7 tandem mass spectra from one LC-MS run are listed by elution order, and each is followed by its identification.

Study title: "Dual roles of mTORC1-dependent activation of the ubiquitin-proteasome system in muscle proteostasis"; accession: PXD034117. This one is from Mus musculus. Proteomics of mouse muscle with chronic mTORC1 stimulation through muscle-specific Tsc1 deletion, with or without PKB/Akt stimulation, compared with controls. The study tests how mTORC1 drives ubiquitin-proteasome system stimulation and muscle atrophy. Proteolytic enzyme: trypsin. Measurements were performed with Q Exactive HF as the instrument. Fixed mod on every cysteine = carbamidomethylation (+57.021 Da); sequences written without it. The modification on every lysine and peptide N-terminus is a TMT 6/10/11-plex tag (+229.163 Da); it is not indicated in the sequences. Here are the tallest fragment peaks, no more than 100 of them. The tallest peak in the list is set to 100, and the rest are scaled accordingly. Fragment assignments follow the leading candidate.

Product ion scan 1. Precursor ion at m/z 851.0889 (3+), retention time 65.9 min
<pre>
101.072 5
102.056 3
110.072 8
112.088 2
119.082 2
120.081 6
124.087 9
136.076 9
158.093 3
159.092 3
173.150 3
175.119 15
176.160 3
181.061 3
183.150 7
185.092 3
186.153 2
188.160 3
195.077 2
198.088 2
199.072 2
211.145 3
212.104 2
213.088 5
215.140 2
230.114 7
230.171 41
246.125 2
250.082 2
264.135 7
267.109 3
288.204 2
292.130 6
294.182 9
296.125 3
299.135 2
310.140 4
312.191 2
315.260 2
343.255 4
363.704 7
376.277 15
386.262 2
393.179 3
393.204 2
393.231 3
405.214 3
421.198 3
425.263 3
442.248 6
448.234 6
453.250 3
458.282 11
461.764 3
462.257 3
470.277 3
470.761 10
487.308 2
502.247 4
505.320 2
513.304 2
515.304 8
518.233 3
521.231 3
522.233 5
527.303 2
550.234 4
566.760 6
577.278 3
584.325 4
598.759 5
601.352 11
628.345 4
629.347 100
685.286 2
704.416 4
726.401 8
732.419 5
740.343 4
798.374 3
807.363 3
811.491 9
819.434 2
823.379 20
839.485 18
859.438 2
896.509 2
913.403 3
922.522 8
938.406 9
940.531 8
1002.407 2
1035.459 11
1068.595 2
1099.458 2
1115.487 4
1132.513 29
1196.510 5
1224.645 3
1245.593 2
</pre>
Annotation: y1 (175.119), y2 (288.204), y3 (448.234), y4 (577.278), y5 (740.343), y7 (1002.407), y8 (1099.458), y8++ (550.234), y9 (1196.510), y9++ (598.759), b1 (343.255), b2 (458.282), b3 (515.304), b4 (629.347), b5 (726.401), b6 (839.485), b7 (940.531), b8 (1068.595), y1-NH3 (158.093), y6-CH4SO (823.379), y7-CH4SO (938.406), y8-CH4SO (1035.459), y8-CH4SO++ (518.233), y9-CH4SO (1132.513), y9-CH4SO++ (566.760), y10-CH4SO (1245.593), b7-H2O (922.522), b10-H2O (1224.645), a1 (315.260), a3 (487.308), a4 (601.352), a6 (811.491), internal PLT-H2O (294.182), internal PPD (310.140), internal PLT (312.191), imm. Q (101.072), imm. E (102.056), imm. R-NH3 (112.088), imm. Y (136.076), whole tag (230.171)
Candidate: LDGNPLTQSSLPPDM[Oxidation]YECLR
ID confidence: 99%
Mods: oxidation on M15; Backbone bonds with an ion: 16 of 19

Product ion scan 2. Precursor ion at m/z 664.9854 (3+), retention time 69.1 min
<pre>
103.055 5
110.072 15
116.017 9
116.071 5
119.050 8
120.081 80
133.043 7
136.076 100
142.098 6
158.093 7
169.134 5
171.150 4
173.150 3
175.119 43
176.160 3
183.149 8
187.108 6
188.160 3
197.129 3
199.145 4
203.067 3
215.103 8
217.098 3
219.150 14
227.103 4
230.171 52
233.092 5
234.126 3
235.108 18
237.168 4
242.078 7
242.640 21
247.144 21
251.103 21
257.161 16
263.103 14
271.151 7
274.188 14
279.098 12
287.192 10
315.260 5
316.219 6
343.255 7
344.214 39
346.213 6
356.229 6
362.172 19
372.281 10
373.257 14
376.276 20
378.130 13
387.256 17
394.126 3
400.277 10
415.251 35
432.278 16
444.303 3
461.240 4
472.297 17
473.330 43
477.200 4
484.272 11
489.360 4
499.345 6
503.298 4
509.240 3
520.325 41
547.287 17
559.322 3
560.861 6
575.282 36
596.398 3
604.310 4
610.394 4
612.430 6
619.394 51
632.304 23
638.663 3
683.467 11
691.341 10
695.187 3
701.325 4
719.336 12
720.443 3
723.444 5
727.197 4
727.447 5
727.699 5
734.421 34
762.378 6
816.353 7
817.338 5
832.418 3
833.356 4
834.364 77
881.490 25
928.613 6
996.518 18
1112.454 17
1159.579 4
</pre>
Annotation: y1 (175.119), y2 (274.188), y3 (373.257), y4 (520.325), y5 (619.394), y6 (734.421), y7 (881.490), y8 (996.518), y9 (1159.579), b1 (344.214), b2 (415.251), b3 (575.282), b4 (632.304), b5 (719.336), b6 (834.364), b8 (1112.454), y1-NH3 (158.093), y2-NH3 (257.161), y3-NH3 (356.229), y4-NH3 (503.298), b5-H2O (701.325), b6-H2O (816.353), b6-NH3 (817.338), a1 (316.219), a2 (387.256), a3 (547.287), a4 (604.310), a5 (691.341), internal VV-CO (171.150), internal DV-CO (187.108), internal VV (199.145), internal SD (203.067), internal DV (215.103), internal VF-CO (219.150), internal DF-CO (235.108), internal VF (247.144), internal DY-CO (251.103), internal DF (263.103), internal DY (279.098), internal VFV (346.213), internal FDV (362.172), internal DFD (378.130), internal DYD (394.126), internal DVFV (461.240), internal DFDV (477.200), internal FDVF (509.240), imm. F (120.081), imm. C(cam) (133.043), imm. Y (136.076), whole tag (230.171)
Candidate: NACGSDYDFDVFVVR
ID confidence: 99%
Mods: only the fixed ones; Backbone bonds with an ion: 14 of 14
Probably mixed in: GLVIAHNLLSADAELAR, 3+, precursor 664.72. Ions: b2 (400.277), b3 (499.345), y5 (559.322), b4 (612.430), b5 (683.467), y8 (832.418)

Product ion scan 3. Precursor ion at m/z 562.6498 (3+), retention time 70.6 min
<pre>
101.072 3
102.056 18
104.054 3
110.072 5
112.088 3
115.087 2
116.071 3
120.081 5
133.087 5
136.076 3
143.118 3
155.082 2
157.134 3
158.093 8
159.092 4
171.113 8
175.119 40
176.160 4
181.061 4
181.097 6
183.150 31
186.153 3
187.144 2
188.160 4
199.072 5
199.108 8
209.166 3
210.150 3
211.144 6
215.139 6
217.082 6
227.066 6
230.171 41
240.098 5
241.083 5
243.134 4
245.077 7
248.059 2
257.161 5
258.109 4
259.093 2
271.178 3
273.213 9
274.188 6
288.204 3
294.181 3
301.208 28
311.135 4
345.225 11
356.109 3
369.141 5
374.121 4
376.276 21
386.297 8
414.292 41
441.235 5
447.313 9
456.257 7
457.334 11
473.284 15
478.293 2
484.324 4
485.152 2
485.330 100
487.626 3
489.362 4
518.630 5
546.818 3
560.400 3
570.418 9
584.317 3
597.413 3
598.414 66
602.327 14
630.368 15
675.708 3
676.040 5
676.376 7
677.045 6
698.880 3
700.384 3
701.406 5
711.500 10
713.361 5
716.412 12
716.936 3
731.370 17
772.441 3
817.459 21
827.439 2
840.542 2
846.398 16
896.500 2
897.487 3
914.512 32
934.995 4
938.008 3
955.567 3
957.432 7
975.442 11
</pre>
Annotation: y1 (175.119), y2 (274.188), y3 (345.225), y4 (473.284), y5 (602.327), y6 (731.370), y7 (846.398), y8 (975.442), b1 (301.208), b2 (414.292), b3 (485.330), b4 (598.414), b5 (711.500), b6 (840.542), b7 (955.567), y1-NH3 (158.093), y2-NH3 (257.161), y4-NH3 (456.257), y5-H2O (584.317), y6-H2O (713.361), y8-H2O (957.432), a1 (273.213), a2 (386.297), a3 (457.334), a4 (570.418), internal AV-CO (143.118), internal AV (171.113), internal LE-CO (215.139), internal ED-CO (217.082), internal ED-H2O (227.066), internal EQ-H2O (240.098), internal EE-H2O (241.083), internal LE (243.134), internal ED (245.077), internal EQ (258.109), internal EE (259.093), internal EDE-H2O (356.109), internal EDE (374.121), imm. Q (101.072), imm. E (102.056), imm. R-NH3 (112.088), whole tag (230.171)
Candidate: ALALLEDEEQAVR
ID confidence: 99%
Mods: only the fixed ones; Backbone bonds with an ion: 12 of 12

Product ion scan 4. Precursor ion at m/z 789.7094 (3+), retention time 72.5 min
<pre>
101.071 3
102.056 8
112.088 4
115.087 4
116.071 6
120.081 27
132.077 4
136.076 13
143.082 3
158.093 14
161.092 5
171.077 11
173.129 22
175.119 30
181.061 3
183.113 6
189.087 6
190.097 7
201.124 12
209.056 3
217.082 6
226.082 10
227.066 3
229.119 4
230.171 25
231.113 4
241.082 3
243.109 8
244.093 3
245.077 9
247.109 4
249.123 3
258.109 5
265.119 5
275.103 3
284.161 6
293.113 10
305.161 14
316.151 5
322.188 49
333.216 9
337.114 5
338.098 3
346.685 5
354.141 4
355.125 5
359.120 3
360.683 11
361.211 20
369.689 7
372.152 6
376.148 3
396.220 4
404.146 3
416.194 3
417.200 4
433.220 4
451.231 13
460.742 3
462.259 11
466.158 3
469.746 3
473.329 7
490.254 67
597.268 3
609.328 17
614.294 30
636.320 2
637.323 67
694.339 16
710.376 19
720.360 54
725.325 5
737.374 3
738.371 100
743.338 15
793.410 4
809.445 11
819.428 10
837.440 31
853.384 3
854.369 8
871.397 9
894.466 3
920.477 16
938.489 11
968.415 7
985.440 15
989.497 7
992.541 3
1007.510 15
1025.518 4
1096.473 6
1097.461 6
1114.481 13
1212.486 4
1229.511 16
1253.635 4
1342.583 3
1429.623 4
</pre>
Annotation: y1 (175.119), y2 (322.188), y3 (451.231), y4 (614.294), y5 (743.338), y6 (871.397), y7 (985.440), y8 (1114.481), y9 (1229.511), y10 (1342.583), y11 (1429.623), b1 (361.211), b2 (490.254), b3 (637.323), b4 (738.371), b5 (837.440), b6 (938.489), b7 (1025.518), b9 (1253.635), y1-NH3 (158.093), y2-NH3 (305.161), y3-H2O (433.220), y4-NH3 (597.268), y5-H2O (725.325), y6-H2O (853.384), y6-NH3 (854.369), y7-NH3 (968.415), y8-H2O (1096.473), y8-NH3 (1097.461), y9-NH3 (1212.486), b4-H2O (720.360), b5-H2O (819.428), b6-H2O (920.477), b7-H2O (1007.510), a1 (333.216), a2 (462.259), a3 (609.328), a4 (710.376), a5 (809.445), internal TS-CO (161.092), internal TS-H2O (171.077), internal TV-CO (173.129), internal TV-H2O (183.113), internal TS (189.087), internal TV (201.124), internal DE-CO (217.082), internal EN-H2O (226.082), internal DE-H2O (227.066), internal LD (229.119), internal FT-H2O (231.113), internal NQ (243.109), internal EN (244.093), internal DE (245.077), internal FT (249.123), internal QE (258.109), internal EY-CO (265.119), internal EY-H2O (275.103), internal EY (293.113), internal SLD (316.151), internal ENQ-H2O (354.141), internal DEN (359.120), internal ENQ (372.152), internal TSLD (417.200), imm. Q (101.071), imm. E (102.056), imm. R-NH3 (112.088), imm. F (120.081), imm. Y (136.076), whole tag (230.171)
Candidate: MEFTVTSLDENQEYEFR
ID confidence: 99%
Mods: only the fixed ones; Backbone bonds with an ion: 16 of 16

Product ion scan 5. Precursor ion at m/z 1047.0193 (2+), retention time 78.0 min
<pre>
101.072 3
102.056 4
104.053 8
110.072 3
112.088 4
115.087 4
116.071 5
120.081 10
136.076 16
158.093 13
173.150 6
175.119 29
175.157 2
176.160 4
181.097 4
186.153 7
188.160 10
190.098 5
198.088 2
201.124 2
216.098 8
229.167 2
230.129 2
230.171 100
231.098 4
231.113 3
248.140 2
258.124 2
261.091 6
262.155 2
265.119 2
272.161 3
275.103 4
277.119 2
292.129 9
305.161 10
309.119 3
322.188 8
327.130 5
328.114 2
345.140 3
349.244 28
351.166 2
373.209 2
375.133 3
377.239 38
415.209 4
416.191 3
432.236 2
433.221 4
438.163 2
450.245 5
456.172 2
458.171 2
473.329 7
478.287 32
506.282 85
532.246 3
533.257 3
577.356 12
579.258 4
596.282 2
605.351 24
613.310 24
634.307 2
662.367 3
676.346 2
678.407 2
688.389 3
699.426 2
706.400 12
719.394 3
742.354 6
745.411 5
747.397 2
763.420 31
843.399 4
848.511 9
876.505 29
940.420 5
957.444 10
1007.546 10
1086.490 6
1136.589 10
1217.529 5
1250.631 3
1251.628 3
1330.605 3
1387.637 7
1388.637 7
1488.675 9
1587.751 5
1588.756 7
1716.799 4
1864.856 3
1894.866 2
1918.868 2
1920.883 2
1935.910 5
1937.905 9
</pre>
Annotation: y1 (175.119), y2 (322.188), y3 (450.245), y4 (613.310), y5 (742.354), y6 (843.399), y7 (957.444), y8 (1086.490), y9 (1217.529), y10 (1330.605), y11 (1387.637), y12 (1488.675), y13 (1587.751), y14 (1716.799), b1 (377.239), b2 (506.282), b3 (605.351), b4 (706.400), b5 (763.420), b6 (876.505), b7 (1007.546), b8 (1136.589), b9 (1250.631), y1-NH3 (158.093), y2-NH3 (305.161), y3-H2O (432.236), y3-NH3 (433.221), y4-NH3 (596.282), y7-NH3 (940.420), b4-H2O (688.389), b5-H2O (745.411), a1 (349.244), a2 (478.287), a3 (577.356), a4 (678.407), a6 (848.511), internal NT-H2O (198.088), internal VT (201.124), internal NT (216.098), internal TE (231.098), internal ME (261.091), internal TGL (272.161), internal YQ (292.129), internal ENT-H2O (327.130), internal ENT (345.140), internal MEN (375.133), imm. Q (101.072), imm. E (102.056), imm. M (104.053), imm. R-NH3 (112.088), imm. F (120.081), imm. Y (136.076), whole tag (230.171), b9 isotope (1251.628), y11 isotope (1388.637), y13 isotope (1588.756)
Candidate: FEVTGLMENTEYQFR
ID confidence: 99%
Mods: only the fixed ones; Backbone bonds with an ion: 14 of 14

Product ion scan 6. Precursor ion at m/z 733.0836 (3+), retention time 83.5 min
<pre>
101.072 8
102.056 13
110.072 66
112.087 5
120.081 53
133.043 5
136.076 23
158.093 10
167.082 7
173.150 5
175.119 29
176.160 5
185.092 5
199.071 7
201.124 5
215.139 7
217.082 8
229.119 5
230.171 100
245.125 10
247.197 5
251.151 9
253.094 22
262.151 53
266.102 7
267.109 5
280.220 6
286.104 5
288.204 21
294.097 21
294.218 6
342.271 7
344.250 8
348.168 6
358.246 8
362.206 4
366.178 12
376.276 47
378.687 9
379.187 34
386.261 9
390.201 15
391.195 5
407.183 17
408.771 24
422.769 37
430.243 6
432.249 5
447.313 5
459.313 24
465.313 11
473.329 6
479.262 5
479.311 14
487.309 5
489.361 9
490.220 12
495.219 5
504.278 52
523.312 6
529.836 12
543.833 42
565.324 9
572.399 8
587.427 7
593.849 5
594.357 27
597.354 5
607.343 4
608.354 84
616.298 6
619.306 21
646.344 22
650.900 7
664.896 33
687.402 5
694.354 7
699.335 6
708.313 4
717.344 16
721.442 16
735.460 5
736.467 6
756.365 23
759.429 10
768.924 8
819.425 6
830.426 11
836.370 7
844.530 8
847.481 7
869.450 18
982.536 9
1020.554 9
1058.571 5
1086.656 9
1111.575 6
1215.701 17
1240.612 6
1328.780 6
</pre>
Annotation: y1 (175.119), y2 (262.151), y3 (391.195), y4 (504.278), y5 (619.306), y6 (756.365), y6++ (378.687), y7 (869.450), y8 (982.536), y9 (1111.575), y10 (1240.612), b1 (587.427), b1++ (294.218), b2++ (358.246), b3 (844.530), b3++ (422.769), b4++ (479.311), b5 (1086.656), b5++ (543.833), b6 (1215.701), b6++ (608.354), b7 (1328.780), b7++ (664.896), b8++ (721.442), b10++ (847.481), y1-NH3 (158.093), y2-NH3 (245.125), internal ES-H2O (199.071), internal DL-CO (201.124), internal ES (217.082), internal DL (229.119), internal LH (251.151), internal HD (253.094), internal LHD (366.178), internal ILHD (479.262), internal HDLE (495.219), imm. Q (101.072), imm. E (102.056), imm. H (110.072), imm. R-NH3 (112.087), whole tag (230.171)
Candidate: KQELEEILHDLESR
ID confidence: 99%
Mods: only the fixed ones; Backbone bonds with an ion: 13 of 13

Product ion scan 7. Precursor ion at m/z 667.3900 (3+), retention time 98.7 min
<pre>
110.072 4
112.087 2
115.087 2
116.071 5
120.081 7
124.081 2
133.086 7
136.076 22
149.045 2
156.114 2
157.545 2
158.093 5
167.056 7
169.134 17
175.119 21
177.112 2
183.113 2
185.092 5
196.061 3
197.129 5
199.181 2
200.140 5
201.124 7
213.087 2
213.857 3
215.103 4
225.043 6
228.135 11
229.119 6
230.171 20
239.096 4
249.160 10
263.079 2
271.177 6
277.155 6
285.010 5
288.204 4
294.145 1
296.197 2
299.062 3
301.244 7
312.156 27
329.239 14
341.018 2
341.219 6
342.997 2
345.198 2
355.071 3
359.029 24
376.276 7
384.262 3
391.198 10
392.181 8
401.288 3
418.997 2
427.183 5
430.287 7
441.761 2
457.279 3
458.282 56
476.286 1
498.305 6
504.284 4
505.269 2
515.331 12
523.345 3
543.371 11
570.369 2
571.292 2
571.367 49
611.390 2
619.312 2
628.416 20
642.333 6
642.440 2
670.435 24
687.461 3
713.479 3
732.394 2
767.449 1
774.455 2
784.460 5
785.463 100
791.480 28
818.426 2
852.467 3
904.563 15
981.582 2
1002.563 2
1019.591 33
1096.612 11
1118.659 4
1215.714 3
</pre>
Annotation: y1 (175.119), y2 (288.204), y3 (401.288), y4 (515.331), y5 (628.416), y6 (791.480), y7 (904.563), y8 (1019.591), y9 (1118.659), y10 (1215.714), b1 (329.239), b2 (458.282), b3 (571.367), b4 (670.435), b5 (785.463), b7 (981.582), b8 (1096.612), y1-NH3 (158.093), y2-NH3 (271.177), y3-NH3 (384.262), y4-NH3 (498.305), y5-NH3 (611.390), y6-NH3 (774.455), y8-NH3 (1002.563), b5-H2O (767.449), a1 (301.244), a2 (430.287), a3 (543.371), a4 (642.440), internal PV-CO (169.134), internal DP-CO (185.092), internal PV (197.129), internal LN-CO (200.140), internal DI-CO (201.124), internal DP (213.087), internal VD (215.103), internal LN (228.135), internal DI (229.119), internal IY-CO (249.160), internal IY (277.155), internal VDP (312.156), internal LNL (341.219), internal YLN (391.198), internal DIY (392.181), internal DPVD (427.183), internal IYLN (504.284), internal DIYL (505.269), imm. R-NH3 (112.087), imm. Y (136.076), whole tag (230.171)
Candidate: VEIVDPVDIYLNLLR
ID confidence: 90%
Mods: only the fixed ones; Backbone bonds with an ion: 14 of 14